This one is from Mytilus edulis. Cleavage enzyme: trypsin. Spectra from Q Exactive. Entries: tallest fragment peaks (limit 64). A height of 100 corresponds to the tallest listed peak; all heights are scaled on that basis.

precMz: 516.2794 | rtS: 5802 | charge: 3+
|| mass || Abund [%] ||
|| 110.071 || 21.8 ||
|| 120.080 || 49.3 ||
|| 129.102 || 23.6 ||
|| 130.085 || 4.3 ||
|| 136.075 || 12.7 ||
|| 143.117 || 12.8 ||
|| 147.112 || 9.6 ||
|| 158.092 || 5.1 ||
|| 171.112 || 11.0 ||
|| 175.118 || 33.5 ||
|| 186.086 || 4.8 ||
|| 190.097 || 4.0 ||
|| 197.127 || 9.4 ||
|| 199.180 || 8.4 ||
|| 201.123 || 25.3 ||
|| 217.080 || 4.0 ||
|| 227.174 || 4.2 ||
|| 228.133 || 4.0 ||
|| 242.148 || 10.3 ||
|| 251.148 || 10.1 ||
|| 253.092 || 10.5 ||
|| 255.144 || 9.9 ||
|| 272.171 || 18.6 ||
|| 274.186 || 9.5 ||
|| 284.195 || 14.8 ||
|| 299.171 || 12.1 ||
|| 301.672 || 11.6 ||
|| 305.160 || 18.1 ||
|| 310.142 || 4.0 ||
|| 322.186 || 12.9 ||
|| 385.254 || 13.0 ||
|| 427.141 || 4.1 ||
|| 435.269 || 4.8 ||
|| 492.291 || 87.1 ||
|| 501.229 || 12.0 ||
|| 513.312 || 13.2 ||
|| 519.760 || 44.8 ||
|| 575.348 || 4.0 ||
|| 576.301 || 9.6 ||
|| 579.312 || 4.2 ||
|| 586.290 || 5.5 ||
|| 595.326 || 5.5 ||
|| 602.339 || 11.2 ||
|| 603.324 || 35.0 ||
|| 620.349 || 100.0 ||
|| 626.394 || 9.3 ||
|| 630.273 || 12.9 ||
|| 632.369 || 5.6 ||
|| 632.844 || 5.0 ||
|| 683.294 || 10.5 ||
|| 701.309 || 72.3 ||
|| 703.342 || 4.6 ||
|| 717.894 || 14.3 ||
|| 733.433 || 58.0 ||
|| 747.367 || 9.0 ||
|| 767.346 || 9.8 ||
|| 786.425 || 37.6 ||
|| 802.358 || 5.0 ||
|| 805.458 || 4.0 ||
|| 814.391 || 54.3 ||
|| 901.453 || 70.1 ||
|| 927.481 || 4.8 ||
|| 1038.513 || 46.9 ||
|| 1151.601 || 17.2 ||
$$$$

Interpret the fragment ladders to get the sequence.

For precursor m/z 516.2794 and charge 3+: neutral mass 1545.816 Da.

Starting from water plus a proton (19.018), the y series reads from the C-terminus:
y1 175.118: +156.100 = R
y2 322.186: +147.068 = F
y3 435.269: +113.083 = L/I
y4 492.291: +57.022 = G
y5 620.349: +128.058 = Q
y6 733.433: +113.084 = L/I
MH+ exceeds the last y ion by 813.39, corresponding to a gap, not read here

Here is the b series, read from the N-terminus and starting from a proton (1.007):
b ion 501.229: +500.222 = a gap, not read here
b ion 630.273: +129.044 = E
b ion 701.309: +71.036 = A
b ion 814.391: +113.082 = L/I
b ion 927.481: +113.090 = L/I

Result: [gap 500.222]EALLQGLFR, incomplete where a mass is shown. Read L as L or I.

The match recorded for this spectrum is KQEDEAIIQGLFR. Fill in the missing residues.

500.222 Da is KQED, whose residues add up to 500.223.
The whole peptide comes to 1545.815 Da, against 1545.816 measured.

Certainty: 99%
Peak assignments:
175.118	y1 +R
322.186	y2 +F
435.269	y3 +L
492.291	y4 +G
620.349	y5 +Q
733.433	y6 +I
501.229	b4
630.273	b5 +E
701.309	b6 +A
814.391	b7 +I
927.481	b8 +I
158.092	y1-NH3
305.160	y2-NH3
603.324	y5-NH3
120.080	b2-H2O 2+
683.294	b6-H2O
1038.513	b9-NH3
519.760	b9-NH3 2+
143.117	int. GL-CO
171.112	int. GL
186.086	int. QG
199.180	int. II-CO
227.174	int. II
242.148	int. IQ
299.171	int. IQG